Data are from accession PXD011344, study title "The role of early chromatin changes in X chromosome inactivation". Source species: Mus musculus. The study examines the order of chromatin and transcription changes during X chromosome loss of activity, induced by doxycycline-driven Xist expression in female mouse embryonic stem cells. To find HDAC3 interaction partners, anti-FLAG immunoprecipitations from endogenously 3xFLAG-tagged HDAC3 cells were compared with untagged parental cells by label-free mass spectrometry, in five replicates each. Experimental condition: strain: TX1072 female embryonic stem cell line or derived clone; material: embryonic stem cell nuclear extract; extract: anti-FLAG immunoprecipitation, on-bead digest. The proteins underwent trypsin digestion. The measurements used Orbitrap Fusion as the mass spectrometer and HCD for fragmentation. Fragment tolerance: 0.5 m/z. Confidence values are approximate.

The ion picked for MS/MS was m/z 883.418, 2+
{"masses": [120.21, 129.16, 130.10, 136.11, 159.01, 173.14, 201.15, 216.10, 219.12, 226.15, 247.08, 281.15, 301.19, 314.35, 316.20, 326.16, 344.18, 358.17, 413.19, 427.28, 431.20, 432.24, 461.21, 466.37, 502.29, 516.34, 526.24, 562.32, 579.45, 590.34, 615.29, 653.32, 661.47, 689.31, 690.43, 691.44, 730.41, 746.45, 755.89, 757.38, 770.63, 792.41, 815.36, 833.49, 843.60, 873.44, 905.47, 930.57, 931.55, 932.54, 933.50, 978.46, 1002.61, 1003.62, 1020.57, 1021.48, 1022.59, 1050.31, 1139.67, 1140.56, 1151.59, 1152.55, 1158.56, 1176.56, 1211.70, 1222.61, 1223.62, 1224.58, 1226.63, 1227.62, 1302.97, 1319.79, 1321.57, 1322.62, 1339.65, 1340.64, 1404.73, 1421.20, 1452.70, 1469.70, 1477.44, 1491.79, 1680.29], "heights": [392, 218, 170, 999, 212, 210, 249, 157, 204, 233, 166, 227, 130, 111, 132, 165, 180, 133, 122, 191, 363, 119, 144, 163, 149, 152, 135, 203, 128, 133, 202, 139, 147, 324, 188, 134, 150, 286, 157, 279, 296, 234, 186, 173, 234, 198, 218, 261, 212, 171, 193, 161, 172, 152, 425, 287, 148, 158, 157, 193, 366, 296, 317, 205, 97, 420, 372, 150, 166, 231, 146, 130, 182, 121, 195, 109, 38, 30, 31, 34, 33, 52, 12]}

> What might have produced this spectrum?
SLDDIAMDLTETGTQR [99%]

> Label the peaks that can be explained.
y4 461.21
y5 562.32
y7 792.41
y8 905.47
y9 1020.57
y10 1151.59
y11 1222.61
b2 201.15
b3 316.20
b4 431.20
b6 615.29
b7 746.45
b4-H2O 413.19
b5-H2O 526.24
a2 173.14
a5 516.34
a11 1176.56
b4 13C 432.24
y9 13C 1021.48
y10 13C 1152.55
y11 13C 1223.62

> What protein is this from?
FERM domain-containing protein 4B (Frmd4b, Q920B0), residues 372 to 387.

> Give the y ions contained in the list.
y4, y5, y7, y8, y9, y10 and y11.